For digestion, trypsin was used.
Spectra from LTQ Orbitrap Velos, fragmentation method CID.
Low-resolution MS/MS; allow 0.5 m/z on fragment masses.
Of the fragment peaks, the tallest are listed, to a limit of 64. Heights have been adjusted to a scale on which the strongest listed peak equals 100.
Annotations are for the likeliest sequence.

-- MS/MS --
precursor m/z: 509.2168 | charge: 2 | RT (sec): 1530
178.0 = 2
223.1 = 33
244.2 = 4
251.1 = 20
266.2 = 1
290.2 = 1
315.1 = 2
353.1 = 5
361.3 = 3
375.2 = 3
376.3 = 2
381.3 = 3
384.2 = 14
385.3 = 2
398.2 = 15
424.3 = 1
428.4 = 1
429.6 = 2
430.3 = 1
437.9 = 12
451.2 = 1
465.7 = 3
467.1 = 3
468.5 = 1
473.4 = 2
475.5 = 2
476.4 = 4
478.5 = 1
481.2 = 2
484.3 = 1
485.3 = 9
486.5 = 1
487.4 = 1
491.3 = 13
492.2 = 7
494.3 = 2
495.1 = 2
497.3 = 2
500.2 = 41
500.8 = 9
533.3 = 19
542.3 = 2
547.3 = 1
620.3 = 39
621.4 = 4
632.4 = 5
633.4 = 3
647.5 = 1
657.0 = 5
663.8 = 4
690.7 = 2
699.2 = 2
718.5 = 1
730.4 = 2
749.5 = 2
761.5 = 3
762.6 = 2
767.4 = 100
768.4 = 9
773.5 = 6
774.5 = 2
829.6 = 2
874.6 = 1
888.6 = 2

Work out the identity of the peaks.
361.3 y3 +ADR, 476.4 y4 +D, 533.3 y5 +G, 620.3 y6 +S, 767.4 y7 +F, 384.2 y7^2, 465.7 y8^2 +Y, 251.1 b2 +SY, 398.2 b3 +F, 485.3 b4 +S, 749.5 y7-H2O, 375.2 y7-H2O^2, 223.1 a2, 500.2 precursor-H2O^2, 621.4 y6 isotope, 768.4 y7 isotope

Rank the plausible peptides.
SYFSGDADR
Estimated confidence: firm, 99%

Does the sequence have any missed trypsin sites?
None present.